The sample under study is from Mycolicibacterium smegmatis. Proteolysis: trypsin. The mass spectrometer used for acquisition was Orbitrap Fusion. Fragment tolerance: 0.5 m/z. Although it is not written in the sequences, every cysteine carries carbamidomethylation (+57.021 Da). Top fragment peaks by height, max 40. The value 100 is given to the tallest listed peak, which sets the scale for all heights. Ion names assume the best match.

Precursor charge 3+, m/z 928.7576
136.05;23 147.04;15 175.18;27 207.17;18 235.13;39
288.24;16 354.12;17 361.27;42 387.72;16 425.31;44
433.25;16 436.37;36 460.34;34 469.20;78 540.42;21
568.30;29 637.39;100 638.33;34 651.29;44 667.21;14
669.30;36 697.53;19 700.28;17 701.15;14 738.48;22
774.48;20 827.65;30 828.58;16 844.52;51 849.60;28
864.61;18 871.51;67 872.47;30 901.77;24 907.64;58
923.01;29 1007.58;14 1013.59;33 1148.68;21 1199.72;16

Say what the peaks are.
175.18 is y1 +R | 288.24 is y2 +I | 425.31 is y3 +H | 540.42 is y4 +D | 637.39 is y5 +P | 774.48 is y6 +H | 387.72 is y6++ | 871.51 is y7 +P | 436.37 is y7++ | 1148.68 is y10 +GGY | 433.25 is b3 +EFR | 697.53 is b11++ | 738.48 is a6 | 923.01 is prec-H2O+++ | 136.05 is imm(Y) | 638.33 is y5 13C | 872.47 is y7 13C

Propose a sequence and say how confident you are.
EFRPHVM(+15.99)TTYDENGGYPHPDHIR
P(correct): 99%
Other contenders: none

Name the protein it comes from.
Mycothiol S-conjugate amidase (mca, A0R2W9), residues 122 to 144.

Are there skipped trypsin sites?
The peptide contains none.